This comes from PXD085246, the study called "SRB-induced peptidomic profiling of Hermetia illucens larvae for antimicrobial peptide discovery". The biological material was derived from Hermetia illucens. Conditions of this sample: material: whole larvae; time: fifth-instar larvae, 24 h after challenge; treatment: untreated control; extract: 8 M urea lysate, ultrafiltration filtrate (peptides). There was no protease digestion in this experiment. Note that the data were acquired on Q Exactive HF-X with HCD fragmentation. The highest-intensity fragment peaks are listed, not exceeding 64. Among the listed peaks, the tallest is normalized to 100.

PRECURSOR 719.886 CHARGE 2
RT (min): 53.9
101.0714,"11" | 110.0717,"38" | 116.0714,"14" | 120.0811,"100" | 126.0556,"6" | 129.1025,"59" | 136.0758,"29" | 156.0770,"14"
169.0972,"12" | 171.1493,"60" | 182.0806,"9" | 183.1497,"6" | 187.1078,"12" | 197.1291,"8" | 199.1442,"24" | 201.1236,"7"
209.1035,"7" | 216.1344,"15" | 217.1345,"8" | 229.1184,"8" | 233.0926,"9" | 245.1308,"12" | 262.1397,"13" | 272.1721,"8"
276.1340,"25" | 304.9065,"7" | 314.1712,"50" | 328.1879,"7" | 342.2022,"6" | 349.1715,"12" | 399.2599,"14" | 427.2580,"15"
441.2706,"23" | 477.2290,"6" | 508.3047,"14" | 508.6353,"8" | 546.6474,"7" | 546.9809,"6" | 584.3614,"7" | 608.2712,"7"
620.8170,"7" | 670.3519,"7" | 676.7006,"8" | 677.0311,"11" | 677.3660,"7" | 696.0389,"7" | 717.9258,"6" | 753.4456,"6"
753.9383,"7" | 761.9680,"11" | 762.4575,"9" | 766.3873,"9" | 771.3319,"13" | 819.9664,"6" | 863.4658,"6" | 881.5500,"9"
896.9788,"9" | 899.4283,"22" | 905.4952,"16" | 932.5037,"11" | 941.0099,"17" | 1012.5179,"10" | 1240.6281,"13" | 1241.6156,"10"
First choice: VVDLIKYMQSKD
Conf.: 99%
Modified residues: none; Molecular formula: C64H107N15O20S; Calculated monoisotopic mass: 1437.7538 Da; Share of listed intensity explained: 37%; Bond coverage: 10 of 11; Species: Hermetia illucens; Order not fixed by the main ion series: K11-D12
Peaks accounted for: a2 = 171.1493, b3 = 314.1712, imm Y = 136.0758, b2 = 199.1442, int(VDLI) = 441.2706, y7 = 899.4283, b4 = 427.2580, a4 = 399.2599, y10 = 1240.6281, y6 = 771.3319, y2 = 262.1397, y3 = 349.1715, imm Q = 101.0714, y8 = 1012.5179, y11(2+) = 670.3519, y10(2+) = 620.8170, y5 = 608.2712, int(VDL) = 328.1879, int(DLI) = 342.2022, y4 = 477.2290